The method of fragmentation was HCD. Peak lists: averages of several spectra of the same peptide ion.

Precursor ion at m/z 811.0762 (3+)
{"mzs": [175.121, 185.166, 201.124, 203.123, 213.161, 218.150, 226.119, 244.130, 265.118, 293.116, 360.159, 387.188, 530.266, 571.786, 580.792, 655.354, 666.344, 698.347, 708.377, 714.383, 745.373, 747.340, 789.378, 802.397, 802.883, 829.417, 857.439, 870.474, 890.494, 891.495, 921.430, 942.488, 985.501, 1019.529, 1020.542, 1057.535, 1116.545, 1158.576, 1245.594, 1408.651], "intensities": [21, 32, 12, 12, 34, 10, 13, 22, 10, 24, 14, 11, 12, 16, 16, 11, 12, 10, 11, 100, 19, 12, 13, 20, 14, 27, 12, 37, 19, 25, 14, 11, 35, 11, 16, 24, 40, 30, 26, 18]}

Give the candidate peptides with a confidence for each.
- RKPGTDFQETLTDIYADYVAK, 99%

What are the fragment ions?
y2-NH3+ (201.124), y2+ (218.150), b9++ (530.266), b10-H2O++ (571.786), b10++ (580.792), b6+ (655.354), y6+ (666.344), b13++ (745.373), y7+ (829.417), y8+ (942.488), y9+ (1057.535), y10+ (1158.576)